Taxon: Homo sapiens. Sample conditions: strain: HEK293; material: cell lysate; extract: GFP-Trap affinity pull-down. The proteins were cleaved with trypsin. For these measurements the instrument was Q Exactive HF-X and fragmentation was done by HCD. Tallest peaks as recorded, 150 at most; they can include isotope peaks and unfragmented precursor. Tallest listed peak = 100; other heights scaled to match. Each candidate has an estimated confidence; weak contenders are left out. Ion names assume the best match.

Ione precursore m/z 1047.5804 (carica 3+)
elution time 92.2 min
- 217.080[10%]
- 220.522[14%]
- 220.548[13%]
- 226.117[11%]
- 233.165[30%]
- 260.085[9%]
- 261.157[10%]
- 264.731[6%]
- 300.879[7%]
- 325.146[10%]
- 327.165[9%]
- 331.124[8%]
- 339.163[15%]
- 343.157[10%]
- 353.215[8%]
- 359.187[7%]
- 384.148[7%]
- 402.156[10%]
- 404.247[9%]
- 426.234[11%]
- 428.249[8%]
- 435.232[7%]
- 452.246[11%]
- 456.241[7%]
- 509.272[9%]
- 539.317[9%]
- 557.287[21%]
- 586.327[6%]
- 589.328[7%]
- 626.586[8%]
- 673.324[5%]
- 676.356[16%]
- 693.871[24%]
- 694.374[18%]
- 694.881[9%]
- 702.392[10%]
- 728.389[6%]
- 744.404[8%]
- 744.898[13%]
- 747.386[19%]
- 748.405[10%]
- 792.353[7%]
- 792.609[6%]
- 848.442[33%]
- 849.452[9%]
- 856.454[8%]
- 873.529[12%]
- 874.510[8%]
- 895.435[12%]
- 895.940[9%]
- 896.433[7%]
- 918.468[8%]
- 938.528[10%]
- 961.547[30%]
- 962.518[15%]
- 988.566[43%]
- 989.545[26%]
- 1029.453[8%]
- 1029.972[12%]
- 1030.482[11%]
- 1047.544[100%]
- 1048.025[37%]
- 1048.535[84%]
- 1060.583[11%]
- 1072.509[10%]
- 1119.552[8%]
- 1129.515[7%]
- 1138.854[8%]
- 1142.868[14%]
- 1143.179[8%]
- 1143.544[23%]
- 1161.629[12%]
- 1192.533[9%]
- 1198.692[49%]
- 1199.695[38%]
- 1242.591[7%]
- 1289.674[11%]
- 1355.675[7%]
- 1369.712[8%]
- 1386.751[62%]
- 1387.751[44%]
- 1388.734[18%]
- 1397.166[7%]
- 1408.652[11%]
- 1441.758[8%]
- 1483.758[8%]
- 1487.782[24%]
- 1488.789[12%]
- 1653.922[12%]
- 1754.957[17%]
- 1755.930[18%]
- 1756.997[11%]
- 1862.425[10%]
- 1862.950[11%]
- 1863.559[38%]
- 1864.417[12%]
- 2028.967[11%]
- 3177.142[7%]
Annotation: 226.117 = int. PGA, 233.165 = a2, 261.157 = b2, 327.165 = int. TPGA, 343.157 = int. PTSG, 359.187 = int. TSGI, 404.247 = y4, 426.234 = int. PGATV, 456.241 = int. PTSGI, 539.317 = int. PGATVL, 557.287 = int. PTSGIT, 589.328 = y6, 676.356 = y7, 693.871 = y15^2+, 694.374 = y15^2+ isotope, 694.881 = y15^2+ 2nd isotope, 744.404 = y16^2+, 747.386 = y8, 848.442 = y9, 849.452 = y9 isotope, 873.529 = b7, 961.547 = y10, 988.566 = b8, 1060.583 = y11, 1161.629 = y12, 1198.692 = b10, 1199.695 = b10 isotope, 1289.674 = y14, 1369.712 = y15-17, 1386.751 = y15, 1387.751 = y15 isotope, 1487.782 = y16, 1488.789 = y16 isotope, 1653.922 = b15, 1754.957 = b16
Sequence: LFPVRFLDPLPTSGITPGATVLTASGQTVGK 0.90
Monoisotopic mass: 3139.7281 Da; Precursor mass error: -2.8 ppm; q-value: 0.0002; From protein: Iron-sulfur cluster assembly factor IBA57, mitochondrial (IBA57, Q5T440); Organism: Homo sapiens; Observed mass: 3139.719 Da